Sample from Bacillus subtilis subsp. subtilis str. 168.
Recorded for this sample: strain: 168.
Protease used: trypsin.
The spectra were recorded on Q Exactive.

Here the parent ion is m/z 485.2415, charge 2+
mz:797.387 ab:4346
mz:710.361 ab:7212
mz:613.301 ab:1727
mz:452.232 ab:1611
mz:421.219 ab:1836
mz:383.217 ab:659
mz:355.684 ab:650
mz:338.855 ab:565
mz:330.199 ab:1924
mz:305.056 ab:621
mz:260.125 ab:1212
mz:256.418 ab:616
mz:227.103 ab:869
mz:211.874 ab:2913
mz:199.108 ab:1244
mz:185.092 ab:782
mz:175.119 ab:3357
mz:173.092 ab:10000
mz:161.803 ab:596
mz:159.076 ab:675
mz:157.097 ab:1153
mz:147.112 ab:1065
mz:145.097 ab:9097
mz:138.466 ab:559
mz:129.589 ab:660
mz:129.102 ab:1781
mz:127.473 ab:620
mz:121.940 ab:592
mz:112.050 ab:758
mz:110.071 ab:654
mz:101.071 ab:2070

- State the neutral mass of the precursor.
  M = (m/z − 1.00728) × 2 = 968.468 Da.

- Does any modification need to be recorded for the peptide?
  None to report.

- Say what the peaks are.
  110.07 H immonium, 145.10 a2, 157.10 SP-CO internal, 159.08 AS internal, 173.09 b2, 175.12 y1, 185.09 SP internal, 199.11 PE-CO internal, 227.10 PE internal, 260.13 b3, 355.68 y6^2, 383.22 y3, 613.30 y5, 710.36 y6, 797.39 y7

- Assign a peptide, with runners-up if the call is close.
  TASPETHAR (0.99)

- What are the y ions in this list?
  y1, y3, y5, y6 and y7.